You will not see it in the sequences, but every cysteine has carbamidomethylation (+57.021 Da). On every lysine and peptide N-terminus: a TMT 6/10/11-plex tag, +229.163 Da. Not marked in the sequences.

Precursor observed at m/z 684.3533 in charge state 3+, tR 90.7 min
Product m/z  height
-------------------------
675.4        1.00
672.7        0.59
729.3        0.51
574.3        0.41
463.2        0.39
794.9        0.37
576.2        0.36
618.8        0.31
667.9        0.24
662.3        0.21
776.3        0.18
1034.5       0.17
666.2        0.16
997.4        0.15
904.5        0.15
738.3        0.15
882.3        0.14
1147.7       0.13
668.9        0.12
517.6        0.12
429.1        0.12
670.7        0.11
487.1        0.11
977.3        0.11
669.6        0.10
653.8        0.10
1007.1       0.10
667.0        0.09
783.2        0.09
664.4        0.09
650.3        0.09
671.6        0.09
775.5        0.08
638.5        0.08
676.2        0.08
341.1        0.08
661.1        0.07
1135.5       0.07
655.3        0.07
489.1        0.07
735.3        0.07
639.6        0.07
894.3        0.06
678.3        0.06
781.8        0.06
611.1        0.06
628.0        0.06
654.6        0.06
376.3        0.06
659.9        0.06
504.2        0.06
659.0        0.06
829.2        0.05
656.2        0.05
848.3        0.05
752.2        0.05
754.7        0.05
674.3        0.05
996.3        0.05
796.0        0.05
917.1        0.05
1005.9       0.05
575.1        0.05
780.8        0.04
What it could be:
1. SAMSEIEGIQSLICQR | 0.99
PTMs: only the fixed ones | Chemical formula: C82[13C]4H148N23[15N]O29S2 | Matched intensity: 43% | From protein: Rho guanine nucleotide exchange factor 18 (Arhgef18, Q6P9R4) | Stretches of unproven order: S1-E5, S11-L12, C14-R16
Labelled peaks:
| m/z | ion |
|---|---|
| 463.2 | y3 |
| 517.6 | b8²⁺ |
| 574.3 | b9²⁺ |
| 576.2 | y4 |
| 638.5 | b10²⁺ |
| 659.0 | y11²⁺ |
| 672.7 | b11-H2O²⁺ |
| 729.3 | b12-H2O²⁺ |
| 735.3 | b5 |
| 738.3 | b12²⁺ |
| 776.3 | y6 |
| 794.9 | b13²⁺ |
| 848.3 | b6 |
| 904.5 | y7 |
| 977.3 | b7 |
| 1034.5 | b8 |
| 1147.7 | b9 |

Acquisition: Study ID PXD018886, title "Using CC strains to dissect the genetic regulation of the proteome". Sample origin: Mus musculus. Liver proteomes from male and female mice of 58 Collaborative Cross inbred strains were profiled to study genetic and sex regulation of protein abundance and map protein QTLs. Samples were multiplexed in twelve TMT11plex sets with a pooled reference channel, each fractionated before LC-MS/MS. Liver lysed in urea/EPPS, reduced, alkylated, Lys-C/trypsin digested, TMT11plex labelled with pooled reference channel, basic pH reversed-phase fractionation (12 of 24 fractions), nanoLC on Accucore C18, Orbitrap Fusion Lumos SPS-MS3. Experimental condition: material: liver; strain: Collaborative Cross inbred strains (mixed); mixed: 10 Collaborative Cross mice of both sexes plus pooled reference channel. Enzyme: trypsin. Measured on Orbitrap Fusion Lumos (CID). Fragments were measured at unit resolution, so match them within 0.5 m/z.